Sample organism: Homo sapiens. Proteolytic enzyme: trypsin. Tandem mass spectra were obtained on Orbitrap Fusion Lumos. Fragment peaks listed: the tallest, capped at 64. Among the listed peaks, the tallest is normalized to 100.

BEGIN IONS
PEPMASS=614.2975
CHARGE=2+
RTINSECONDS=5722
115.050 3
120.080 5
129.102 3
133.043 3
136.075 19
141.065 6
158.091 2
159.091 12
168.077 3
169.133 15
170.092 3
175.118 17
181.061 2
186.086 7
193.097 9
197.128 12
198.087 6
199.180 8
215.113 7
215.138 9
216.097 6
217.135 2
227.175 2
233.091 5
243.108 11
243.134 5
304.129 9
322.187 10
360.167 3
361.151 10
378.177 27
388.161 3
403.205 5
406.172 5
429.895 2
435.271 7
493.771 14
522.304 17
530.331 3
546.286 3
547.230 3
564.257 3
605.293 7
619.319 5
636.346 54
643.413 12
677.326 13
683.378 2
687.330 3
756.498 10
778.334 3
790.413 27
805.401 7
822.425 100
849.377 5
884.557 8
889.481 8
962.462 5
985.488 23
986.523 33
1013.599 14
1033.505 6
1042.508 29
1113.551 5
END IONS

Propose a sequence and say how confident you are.
GGAGYWNSLFR, 99%

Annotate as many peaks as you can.
| m/z | ion |
|---|---|
| 175.118 | y1 |
| 322.187 | y2 |
| 435.271 | y3 |
| 522.304 | y4 |
| 636.346 | y5 |
| 822.425 | y6 |
| 985.488 | y7 |
| 1042.508 | y8 |
| 1113.551 | y9 |
| 115.050 | b2 |
| 186.086 | b3 |
| 243.108 | b4 |
| 406.172 | b5 |
| 619.319 | y5-NH3 |
| 805.401 | y6-NH3 |
| 403.205 | y6-NH3²⁺ |
| 168.077 | b3-H2O |
| 388.161 | b5-H2O |
| 158.091 | a3 |
| 215.113 | a4 |
| 378.177 | a5 |
| 605.293 | prec-H2O²⁺ |
| 120.080 | imm(F) |
| 136.075 | imm(Y) |
| 159.091 | imm(W) |
Apparently also in the isolation window: LEPVIMELER, 2+, precursor 614.83. Ions: b2 243.134, y4 546.286, y5 677.326, b6 683.378, y6 790.413, y7 889.481